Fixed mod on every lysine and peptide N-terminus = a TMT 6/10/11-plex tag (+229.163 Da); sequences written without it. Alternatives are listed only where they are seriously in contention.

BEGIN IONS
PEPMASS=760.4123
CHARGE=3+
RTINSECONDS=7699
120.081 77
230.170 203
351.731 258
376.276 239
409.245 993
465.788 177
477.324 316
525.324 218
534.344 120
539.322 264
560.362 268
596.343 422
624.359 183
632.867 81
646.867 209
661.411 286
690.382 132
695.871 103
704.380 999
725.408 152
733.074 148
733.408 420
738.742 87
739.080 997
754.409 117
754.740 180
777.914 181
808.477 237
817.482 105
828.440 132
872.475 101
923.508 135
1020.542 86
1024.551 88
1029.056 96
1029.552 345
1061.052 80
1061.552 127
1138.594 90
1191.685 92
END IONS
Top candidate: KDDLFNTDFTM[Oxidation]TK 0.99
Molecular formula: C93[13C]12H166N19[15N]3O31S | Precursor mass error: +1.2 ppm | Share of listed intensity explained: 80% | Bonds covered: 11 of 12 | Neutral mass: 2278.215 Da | Order taken from the database: K1-D2
What each peak is: 376.276 y1, 477.324 y2, 624.359 y3, 725.408 y4, 872.475 y5, 351.731 b2^2, 817.482 b3, 409.245 b3^2, 465.788 b4^2, 539.322 b5^2, 1191.685 b6, 596.343 b6^2, 646.867 b7^2, 704.380 b8^2, 777.914 b9^2, 828.440 b10^2, 560.362 y3-CH4SO, 661.411 y4-CH4SO, 808.477 y5-CH4SO, 923.508 y6-CH4SO, 1024.551 y7-CH4SO, 1138.594 y8-CH4SO, 695.871 b8-NH3^2, 739.080 p-CH4SO^3, 754.409 p-H2O^3, 754.740 p-NH3^3, 120.081 immonium F, 230.170 intact tag

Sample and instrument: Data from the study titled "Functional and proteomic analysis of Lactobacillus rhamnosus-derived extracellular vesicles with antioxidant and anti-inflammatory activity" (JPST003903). The sample comes from Lacticaseibacillus rhamnosus. Conditions of this sample: strain: BS-Pro-8 (KCTC 15876BP); material: bacterial vesicles (extracellular vesicles and cell-derived vesicles, pooled); method: TMT 6-plex, nano-LC C18, Orbitrap Exploris 480; tmt channels: extracellular vesicles and cell-derived vesicles. Enzymatic digestion was performed using trypsin. Fragmented using HCD.